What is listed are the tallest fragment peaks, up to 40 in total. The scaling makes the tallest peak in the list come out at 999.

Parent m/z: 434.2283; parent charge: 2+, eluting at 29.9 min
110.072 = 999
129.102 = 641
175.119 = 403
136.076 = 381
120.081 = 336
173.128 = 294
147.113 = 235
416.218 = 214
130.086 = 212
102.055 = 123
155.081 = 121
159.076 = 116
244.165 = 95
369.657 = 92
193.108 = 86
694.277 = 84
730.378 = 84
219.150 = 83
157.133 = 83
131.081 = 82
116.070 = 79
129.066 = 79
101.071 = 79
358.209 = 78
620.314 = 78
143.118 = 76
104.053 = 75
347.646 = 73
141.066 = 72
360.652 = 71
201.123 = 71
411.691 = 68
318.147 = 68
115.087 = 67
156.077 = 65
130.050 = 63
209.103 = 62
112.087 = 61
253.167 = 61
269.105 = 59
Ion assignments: 147.11 is y1 +K, 244.17 is y2 +P, 358.21 is y4 +GG, 730.38 is y7 +MQL, 269.11 is b2 +HM, 129.10 is y1-H2O, 130.09 is y1-NH3, 101.07 is immonium Q, 104.05 is immonium M, 110.07 is immonium H
Candidates:
1) HMQLGGPK | near certain
Modified residues: none
Mass error: -1.4 ppm
Residues the ladder does not order: Q3-L4

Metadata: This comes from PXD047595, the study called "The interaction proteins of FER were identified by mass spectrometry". Sampled organism(s): Arabidopsis thaliana. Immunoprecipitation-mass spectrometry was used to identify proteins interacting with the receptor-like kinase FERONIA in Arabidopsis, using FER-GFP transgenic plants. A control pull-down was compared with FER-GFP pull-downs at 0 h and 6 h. Recorded for this sample: genotype: FER-GFP transgenic; treatment: FER-GFP pull-down. The digestion used trypsin. Instrument: Q Exactive Plus; fragmentation: HCD.